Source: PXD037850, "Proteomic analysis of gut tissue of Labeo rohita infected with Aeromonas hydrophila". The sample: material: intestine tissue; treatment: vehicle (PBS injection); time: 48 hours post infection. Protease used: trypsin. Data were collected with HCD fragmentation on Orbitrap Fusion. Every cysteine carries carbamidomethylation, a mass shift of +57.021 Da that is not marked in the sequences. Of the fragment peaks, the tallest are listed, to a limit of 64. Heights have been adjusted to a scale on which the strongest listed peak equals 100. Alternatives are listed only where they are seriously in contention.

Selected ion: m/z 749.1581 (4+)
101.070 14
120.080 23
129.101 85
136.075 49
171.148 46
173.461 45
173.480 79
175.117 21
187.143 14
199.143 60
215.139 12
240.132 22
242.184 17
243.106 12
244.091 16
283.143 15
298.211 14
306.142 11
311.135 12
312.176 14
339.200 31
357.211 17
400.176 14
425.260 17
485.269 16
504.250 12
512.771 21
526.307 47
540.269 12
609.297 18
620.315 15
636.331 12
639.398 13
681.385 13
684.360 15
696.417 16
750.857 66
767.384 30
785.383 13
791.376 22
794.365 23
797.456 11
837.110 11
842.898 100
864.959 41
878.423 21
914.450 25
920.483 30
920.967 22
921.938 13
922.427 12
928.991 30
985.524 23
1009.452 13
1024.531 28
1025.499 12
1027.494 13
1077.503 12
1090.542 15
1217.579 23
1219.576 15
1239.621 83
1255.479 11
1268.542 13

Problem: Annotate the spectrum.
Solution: [(101.070, "imm Q"), (120.080, "imm F"), (175.117, "y1"), (242.184, "b2"), (312.176, "y2"), (339.200, "b3-H2O"), (357.211, "b3"), (425.260, "y3"), (485.269, "b4"), (512.771, "b9++"), (526.307, "y4"), (540.269, "internal-PVTNQ"), (620.315, "y11++"), (681.385, "b6"), (684.360, "y12++"), (696.417, "y6"), (797.456, "y7"), (837.110, "y22+++"), (864.959, "y15++"), (920.483, "y16-NH3++"), (928.991, "y16++"), (985.524, "y17++"), (1024.531, "b9"), (1239.621, "y11")]

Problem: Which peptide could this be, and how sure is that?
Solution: LKDQPVTNQLQFTLKPTEDTGLTIHR, probability 99%